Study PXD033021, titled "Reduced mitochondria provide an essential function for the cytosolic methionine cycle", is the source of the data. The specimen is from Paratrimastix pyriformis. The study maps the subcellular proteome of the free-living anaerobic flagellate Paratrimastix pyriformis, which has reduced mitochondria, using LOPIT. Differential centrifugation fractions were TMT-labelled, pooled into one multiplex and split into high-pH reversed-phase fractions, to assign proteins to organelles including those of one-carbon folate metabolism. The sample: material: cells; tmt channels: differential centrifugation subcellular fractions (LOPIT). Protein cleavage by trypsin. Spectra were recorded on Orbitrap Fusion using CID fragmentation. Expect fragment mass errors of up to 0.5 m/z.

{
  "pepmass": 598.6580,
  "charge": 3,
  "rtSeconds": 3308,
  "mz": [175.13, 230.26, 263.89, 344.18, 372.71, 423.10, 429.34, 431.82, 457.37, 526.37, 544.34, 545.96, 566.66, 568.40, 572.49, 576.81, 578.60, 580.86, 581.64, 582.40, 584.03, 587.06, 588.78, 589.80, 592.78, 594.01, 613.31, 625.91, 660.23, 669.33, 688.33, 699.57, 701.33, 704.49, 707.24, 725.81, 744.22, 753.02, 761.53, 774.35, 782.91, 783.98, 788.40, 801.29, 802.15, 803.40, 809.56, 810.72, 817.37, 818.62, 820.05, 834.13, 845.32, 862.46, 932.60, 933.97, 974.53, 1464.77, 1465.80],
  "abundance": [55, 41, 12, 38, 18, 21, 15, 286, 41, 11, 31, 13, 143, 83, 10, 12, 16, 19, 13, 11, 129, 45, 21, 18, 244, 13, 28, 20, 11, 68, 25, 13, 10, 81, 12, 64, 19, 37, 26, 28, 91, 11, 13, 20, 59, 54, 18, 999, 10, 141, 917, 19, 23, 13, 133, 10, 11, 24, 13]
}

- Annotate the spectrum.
  175.13 -> y1+ | 344.18 -> b1+ | 431.82 -> y5++ | 457.37 -> b2+ | 544.34 -> b3+ | 592.78 -> precursor-H2O+++ | 625.91 -> y8++ | 669.33 -> y9++ | 704.49 -> b4+ | 725.81 -> y10++ | 753.02 -> b9++ | 761.53 -> y4+ | 803.40 -> b5+ | 810.72 -> b10++ | 932.60 -> b6+

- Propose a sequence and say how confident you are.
  1. [TMT6plex]-NLSC[Carbamidomethyl]VETNK[TMT6plex]DR [firm, 99%]

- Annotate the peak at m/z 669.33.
  Peak at m/z 669.33, assigned y9++: the last 9 residues (SCVETNKDR), charge 2+.